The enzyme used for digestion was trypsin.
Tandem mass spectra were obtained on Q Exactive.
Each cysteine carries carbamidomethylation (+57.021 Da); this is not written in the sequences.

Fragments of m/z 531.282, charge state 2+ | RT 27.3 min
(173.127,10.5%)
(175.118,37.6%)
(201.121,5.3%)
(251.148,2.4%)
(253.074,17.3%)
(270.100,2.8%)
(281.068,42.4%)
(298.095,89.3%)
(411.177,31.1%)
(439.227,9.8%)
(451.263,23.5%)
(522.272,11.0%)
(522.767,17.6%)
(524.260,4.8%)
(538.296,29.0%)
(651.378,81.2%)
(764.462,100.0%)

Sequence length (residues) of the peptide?
A total of 8 residues.

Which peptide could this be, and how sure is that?
CHLLVTYR
Probability: 99%
Competing matches: none close

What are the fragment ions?
int VT-CO (173.127), y1 (175.118), int VT (201.121), int HL (251.148), a2 (270.100), b2 (298.095), b3 (411.177), y3 (439.227), y7²⁺ (451.263), parent-H2O²⁺ (522.272), parent-NH3²⁺ (522.767), b4 (524.260), y4 (538.296), y5 (651.378), y6 (764.462)